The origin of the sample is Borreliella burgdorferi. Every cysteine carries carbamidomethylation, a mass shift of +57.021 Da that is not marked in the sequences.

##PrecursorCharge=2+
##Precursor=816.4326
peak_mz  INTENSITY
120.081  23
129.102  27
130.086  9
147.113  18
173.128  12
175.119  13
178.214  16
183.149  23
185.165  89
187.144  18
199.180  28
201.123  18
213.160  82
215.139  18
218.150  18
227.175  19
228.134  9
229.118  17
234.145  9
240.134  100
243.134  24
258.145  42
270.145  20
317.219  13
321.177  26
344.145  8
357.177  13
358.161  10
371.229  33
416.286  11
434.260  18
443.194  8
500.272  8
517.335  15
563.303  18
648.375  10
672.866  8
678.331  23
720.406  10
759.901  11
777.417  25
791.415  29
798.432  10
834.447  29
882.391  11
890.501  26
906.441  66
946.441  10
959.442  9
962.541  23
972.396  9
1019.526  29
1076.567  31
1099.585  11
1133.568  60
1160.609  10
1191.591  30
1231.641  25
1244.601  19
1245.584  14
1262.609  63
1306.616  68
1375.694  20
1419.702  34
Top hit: (ac)-TLLENLDLDELSSK, probability 90%
Modifications: acetylation on the N-terminus; Cleavages seen: 12 of 13
Fragment assignments:
- 147.113: y1
- 234.145: y2
- 321.177: y3
- 434.260: y4
- 563.303: y5
- 678.331: y6
- 791.415: y7
- 906.441: y8
- 1019.526: y9
- 1133.568: y10
- 1262.609: y11
- 1375.694: y12
- 129.102: y1-H2O
- 130.086: y1-NH3
- 1244.601: y11-H2O
- 1245.584: y11-NH3
- 344.145: int. DLD
- 357.177: int. LEN
- 358.161: int. LDE